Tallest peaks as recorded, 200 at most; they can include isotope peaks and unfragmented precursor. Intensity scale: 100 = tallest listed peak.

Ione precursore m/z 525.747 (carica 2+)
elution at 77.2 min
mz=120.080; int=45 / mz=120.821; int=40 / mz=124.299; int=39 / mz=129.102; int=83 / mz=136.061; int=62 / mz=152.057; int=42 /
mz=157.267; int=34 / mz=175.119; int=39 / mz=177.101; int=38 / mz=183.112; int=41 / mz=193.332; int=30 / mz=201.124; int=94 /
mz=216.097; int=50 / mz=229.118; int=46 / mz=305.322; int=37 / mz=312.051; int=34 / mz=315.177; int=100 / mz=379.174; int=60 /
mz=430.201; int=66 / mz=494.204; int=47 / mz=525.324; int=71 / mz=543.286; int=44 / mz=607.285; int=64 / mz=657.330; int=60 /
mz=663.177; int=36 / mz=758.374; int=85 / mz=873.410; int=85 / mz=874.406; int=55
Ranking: {"IDTNIDGM(+15.99)R": 0.99}
Molecular formula: C41H71N13O17S; Calculated monoisotopic mass: 1049.4812 Da; Explained intensity: 55%; Backbone bonds with an ion: 5 of 8; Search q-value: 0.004; Protein: Thioredoxin reductase, putative (AFUA_5G03540, Q4WEM5); Protein positions: 298-306; Measured neutral mass: 1049.479 Da
Annotation:
y3-CH4SO: 315.177
a2: 201.124
y8-CH4SO: 873.410
y7-CH4SO: 758.374
y4-CH4SO: 430.201
y5: 607.285
y6-CH4SO: 657.330
y3: 379.174
y8-CH4SO isotope: 874.406
y4: 494.204
b2: 229.118
y5-CH4SO: 543.286
y1: 175.119

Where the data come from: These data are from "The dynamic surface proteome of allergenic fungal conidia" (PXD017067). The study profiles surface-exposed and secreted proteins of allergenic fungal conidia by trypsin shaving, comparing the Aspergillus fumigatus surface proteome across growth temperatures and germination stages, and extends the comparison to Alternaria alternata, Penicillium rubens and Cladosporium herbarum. Sample details: strain: CEA10; material: resting conidia. The digesting enzyme was trypsin. The peptides were measured on Q Exactive.